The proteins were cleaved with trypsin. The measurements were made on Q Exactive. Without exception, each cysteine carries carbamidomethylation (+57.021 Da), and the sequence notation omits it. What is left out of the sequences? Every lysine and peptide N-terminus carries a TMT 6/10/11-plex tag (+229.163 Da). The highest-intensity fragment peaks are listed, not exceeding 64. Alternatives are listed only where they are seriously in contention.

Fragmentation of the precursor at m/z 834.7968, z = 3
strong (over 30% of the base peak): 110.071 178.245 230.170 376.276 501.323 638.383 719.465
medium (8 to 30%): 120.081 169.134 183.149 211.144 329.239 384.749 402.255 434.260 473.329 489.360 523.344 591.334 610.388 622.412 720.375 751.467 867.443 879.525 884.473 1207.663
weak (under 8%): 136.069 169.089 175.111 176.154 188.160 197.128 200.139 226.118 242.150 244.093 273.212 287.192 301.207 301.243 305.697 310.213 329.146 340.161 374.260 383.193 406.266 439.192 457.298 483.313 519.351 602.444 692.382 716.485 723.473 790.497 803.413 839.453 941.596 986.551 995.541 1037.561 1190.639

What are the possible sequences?
1. ATVHIQVNDVNEYAPVFK [confident, 99%]

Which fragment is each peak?
638.383 b4, 230.170 tag ion, 501.323 b3, 110.071 H immonium, 376.276 y1, 719.465 y4, 751.467 b5, 879.525 b6, 523.344 y2, 402.255 b2, 610.388 a4, 120.081 F immonium, 169.134 internal PV-CO, 473.329 a3, 622.412 y3, 1207.663 b9, 301.207 b1, 197.128 internal PV, 790.497 y5, 244.093 internal NE, 483.313 b3-H2O, 1190.639 b9-NH3, 723.473 a5, 273.212 a1, 329.146 internal VND, 374.260 a2, 242.150 internal IQ